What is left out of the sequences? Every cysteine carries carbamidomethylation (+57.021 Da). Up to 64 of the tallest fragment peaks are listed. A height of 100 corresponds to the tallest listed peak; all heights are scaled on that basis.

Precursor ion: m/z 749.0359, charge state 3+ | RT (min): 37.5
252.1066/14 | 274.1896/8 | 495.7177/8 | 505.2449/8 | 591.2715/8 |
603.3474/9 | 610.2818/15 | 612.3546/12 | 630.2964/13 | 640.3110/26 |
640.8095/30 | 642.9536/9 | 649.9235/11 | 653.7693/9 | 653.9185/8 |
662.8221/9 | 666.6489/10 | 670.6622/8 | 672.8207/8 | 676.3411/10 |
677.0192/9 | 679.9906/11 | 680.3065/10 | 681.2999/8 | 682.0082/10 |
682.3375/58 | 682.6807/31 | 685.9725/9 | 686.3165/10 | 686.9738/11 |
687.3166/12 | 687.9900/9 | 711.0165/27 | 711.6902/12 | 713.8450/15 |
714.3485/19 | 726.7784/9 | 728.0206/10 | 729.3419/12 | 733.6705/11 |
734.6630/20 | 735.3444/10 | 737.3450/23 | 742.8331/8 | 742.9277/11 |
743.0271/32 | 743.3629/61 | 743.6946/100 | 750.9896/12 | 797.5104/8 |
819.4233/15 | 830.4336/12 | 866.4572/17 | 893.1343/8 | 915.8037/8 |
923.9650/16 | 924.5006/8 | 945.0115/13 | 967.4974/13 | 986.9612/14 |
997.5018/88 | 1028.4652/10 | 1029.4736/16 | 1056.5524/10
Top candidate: NHFDNDRPAIVFSELSEVR (90%)
Modified residues: none
Elemental formula: C98H149N29O32
Calculated mass: 2244.0923 Da
Precursor mass error: -2.9 ppm
Matched intensity: 43%
Stretches of unproven order: N1-H2, N5-V11, S13-E14, L15-E17, V18-R19
Peak labels:
mz,ion
252.1066,b2
274.1896,y2
603.3474,y5
640.3110,b11(2+)
640.8095,b11(2+) iso1
713.8450,b12(2+)
714.3485,b12(2+) iso1
742.9277,y13-H2O(2+)
743.0271,p-H2O(3+)
743.3629,p-NH3(3+)
743.6946,p-NH3(3+) iso1
819.4233,y7
866.4572,y15(2+)
923.9650,y16(2+)
997.5018,y17(2+)

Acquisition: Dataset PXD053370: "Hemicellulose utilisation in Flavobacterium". In terms of species, the sample is from Flavobacterium sp. F52. Cleaved with trypsin. MS/MS acquired on Orbitrap Fusion.